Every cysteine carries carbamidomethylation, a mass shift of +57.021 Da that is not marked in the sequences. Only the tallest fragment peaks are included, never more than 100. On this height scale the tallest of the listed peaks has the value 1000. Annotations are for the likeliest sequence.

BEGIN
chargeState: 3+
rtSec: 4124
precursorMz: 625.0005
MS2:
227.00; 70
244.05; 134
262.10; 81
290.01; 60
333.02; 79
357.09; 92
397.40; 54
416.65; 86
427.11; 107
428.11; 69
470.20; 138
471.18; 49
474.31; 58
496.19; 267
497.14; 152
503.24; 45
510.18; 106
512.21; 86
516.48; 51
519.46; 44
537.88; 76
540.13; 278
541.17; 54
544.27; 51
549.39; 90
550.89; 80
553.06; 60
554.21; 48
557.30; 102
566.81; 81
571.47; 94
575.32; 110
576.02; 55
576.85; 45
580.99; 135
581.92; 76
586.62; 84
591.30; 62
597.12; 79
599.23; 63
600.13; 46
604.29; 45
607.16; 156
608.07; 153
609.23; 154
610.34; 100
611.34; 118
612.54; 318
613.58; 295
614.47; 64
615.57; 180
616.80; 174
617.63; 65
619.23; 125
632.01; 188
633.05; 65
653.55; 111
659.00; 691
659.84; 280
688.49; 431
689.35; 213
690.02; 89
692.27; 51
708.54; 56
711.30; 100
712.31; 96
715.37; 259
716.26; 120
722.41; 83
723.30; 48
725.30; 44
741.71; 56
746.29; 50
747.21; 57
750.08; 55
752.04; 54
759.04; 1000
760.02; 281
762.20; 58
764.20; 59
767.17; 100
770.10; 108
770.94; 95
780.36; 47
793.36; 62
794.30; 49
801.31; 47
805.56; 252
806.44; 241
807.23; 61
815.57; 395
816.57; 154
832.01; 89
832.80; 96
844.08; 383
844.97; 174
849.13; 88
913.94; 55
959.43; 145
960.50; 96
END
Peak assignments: y4 (470.20); y8++ (474.31); y12++ (659.00); y13++ +I (715.37); y14++ +S (759.04); y15++ +I (815.57); y16++ +G (844.08); b2 +WG (244.05); b3 +I (357.09); b5 +SI (557.30); parent-H2O+++ (619.23); y4 M+1 (471.18)
Ranking:
  WGISIANIADFSKPPEK (near certain, 99%)
Calculated monoisotopic mass: 1871.9781 Da
Precursor mass error: +0.8 ppm
Cleavages seen: 7 of 16
Measured neutral mass: 1871.980 Da
Order taken from the database: A6-A9, D10-K13, P14-K17

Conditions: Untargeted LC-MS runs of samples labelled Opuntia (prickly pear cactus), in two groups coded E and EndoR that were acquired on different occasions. enzyme=trypsin. Spectra were acquired by CID fragmentation. Low-resolution MS/MS; allow 0.5 m/z on fragment masses.